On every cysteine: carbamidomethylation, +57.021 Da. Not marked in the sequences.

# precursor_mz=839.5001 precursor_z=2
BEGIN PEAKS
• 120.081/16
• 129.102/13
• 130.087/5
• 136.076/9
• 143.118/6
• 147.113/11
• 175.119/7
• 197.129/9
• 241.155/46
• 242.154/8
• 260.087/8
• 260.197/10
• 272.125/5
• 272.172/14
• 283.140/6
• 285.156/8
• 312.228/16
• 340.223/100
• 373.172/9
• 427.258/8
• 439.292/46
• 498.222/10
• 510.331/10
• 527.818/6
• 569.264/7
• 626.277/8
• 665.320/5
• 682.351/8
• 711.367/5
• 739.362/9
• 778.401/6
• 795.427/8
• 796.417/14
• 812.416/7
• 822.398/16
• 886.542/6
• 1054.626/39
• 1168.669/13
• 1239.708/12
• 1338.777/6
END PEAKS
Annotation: 129.102 y1-H2O; 130.087 y1-NH3; 147.113 y1; 241.155 b2; 260.197 y2; 283.140 internal ANP; 285.156 internal VAN; 312.228 a3; 340.223 b3; 439.292 b4; 510.331 b5; 527.818 y10^2+; 886.542 y8; 1054.626 y10; 1168.669 y11; 1239.708 y12; 1338.777 y13
Best candidate: (+27.99)-VLVVANPANTNALILK, probability 0.85
Matched intensity: 64%
Backbone bonds with an ion: 8 of 15
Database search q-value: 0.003
Order not shown by the fragments: V1-L2, P7-A8, N9-I14

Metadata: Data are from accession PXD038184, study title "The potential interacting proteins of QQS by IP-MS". The sample under study is from Arabidopsis thaliana. Sample details: material: anthers; time: flower stage 12-15; extract: immunoprecipitate. Proteins were digested with trypsin. Fragment spectra were generated by HCD and measured on LTQ.